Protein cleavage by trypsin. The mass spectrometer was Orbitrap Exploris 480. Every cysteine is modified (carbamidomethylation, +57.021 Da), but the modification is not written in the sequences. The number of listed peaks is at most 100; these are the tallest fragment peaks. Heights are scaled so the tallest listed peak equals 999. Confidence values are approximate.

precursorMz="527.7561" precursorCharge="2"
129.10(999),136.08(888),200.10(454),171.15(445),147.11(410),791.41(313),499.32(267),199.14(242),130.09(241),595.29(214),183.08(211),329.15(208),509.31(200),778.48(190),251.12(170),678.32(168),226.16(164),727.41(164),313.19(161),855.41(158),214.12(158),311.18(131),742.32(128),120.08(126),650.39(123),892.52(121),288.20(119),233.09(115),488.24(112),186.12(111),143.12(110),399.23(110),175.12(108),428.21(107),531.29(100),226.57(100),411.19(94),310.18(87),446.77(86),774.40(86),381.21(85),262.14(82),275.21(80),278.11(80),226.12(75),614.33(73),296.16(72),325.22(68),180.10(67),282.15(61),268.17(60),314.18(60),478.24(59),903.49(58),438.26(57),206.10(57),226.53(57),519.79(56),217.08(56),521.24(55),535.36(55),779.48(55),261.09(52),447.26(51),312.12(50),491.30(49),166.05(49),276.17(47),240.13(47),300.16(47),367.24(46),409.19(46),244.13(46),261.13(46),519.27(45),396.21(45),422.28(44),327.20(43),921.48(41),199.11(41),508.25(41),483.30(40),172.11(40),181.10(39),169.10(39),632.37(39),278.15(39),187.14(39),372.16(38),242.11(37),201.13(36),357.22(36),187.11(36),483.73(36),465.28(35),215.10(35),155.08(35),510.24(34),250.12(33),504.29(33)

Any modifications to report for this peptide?
Yes, list oxidation on M4 and oxidation on M7.

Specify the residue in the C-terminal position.
R, arginine.

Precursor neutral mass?
That works out to 1053.498 Da: (m/z − 1.00728) × 2.

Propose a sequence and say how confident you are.
AQLM[+15.9949]SVM[+15.9949]SR (99%)

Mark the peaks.
- 175.12: y1
- 409.19: y3
- 508.25: y4
- 595.29: y5
- 742.32: y6
- 855.41: y7
- 428.21: y7++
- 200.10: b2
- 313.19: b3
- 531.29: y5-CH4SO
- 678.32: y6-CH4SO
- 791.41: y7-CH4SO
- 396.21: y7-CH4SO++
- 483.73: y8-NH3++
- 183.08: b2-NH3
- 296.16: b3-NH3
- 172.11: a2